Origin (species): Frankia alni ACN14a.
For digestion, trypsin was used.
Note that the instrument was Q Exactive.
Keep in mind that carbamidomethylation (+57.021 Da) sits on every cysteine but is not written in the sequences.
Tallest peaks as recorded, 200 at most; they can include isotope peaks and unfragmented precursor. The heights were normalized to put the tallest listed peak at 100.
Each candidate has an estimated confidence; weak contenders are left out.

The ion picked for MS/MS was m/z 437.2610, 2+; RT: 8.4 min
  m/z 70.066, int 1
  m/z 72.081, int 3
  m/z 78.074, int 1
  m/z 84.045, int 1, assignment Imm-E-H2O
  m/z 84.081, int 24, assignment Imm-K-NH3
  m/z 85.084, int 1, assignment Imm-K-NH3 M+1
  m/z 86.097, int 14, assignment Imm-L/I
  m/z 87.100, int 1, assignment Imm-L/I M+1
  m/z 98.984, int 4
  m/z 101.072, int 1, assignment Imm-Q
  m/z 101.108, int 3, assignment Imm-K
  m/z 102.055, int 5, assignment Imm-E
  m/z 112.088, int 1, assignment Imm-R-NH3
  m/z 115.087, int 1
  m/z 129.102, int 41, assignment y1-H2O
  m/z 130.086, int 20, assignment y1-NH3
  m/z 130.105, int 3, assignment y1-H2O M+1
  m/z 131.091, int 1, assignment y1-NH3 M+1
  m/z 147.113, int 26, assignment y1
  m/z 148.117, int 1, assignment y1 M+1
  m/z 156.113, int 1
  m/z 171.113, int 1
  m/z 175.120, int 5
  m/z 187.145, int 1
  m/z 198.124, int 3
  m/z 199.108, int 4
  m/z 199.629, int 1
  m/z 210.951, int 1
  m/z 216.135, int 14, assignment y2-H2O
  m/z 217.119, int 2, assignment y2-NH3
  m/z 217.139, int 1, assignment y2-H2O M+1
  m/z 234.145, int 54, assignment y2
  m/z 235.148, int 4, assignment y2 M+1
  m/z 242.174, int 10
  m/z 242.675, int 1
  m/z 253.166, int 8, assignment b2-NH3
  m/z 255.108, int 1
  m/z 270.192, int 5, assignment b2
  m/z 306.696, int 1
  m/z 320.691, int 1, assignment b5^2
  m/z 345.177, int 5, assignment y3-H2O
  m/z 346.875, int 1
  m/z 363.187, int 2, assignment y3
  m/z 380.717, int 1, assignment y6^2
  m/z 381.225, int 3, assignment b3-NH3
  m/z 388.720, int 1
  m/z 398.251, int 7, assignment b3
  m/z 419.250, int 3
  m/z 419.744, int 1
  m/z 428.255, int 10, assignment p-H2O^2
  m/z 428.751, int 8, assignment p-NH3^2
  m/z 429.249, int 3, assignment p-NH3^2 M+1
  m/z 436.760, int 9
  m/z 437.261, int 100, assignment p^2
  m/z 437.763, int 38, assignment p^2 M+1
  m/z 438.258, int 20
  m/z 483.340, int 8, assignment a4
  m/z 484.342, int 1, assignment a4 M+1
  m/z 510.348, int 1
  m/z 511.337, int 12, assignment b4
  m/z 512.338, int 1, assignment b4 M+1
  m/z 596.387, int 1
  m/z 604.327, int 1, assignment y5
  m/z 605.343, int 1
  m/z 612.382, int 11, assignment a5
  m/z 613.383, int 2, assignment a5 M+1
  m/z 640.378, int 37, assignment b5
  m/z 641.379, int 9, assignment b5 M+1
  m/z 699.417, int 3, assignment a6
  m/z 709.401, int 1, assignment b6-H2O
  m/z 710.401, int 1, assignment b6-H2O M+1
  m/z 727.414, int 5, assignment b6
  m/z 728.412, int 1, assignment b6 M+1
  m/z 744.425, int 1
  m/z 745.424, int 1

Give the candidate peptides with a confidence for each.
{"IRQIESK": 0.99}

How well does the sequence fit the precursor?
The m/z should be 437.2613 in theory, so the error is -0.6 ppm.

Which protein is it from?
RNA polymerase sigma factor SigA (rpoD, Q0RP58), residues 384 to 390.

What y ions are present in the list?
y1, y2, y3, y5 and y6.

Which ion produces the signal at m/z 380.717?
Identity of m/z 380.717: y6^2 - the last 6 residues (RQIESK), charge 2+.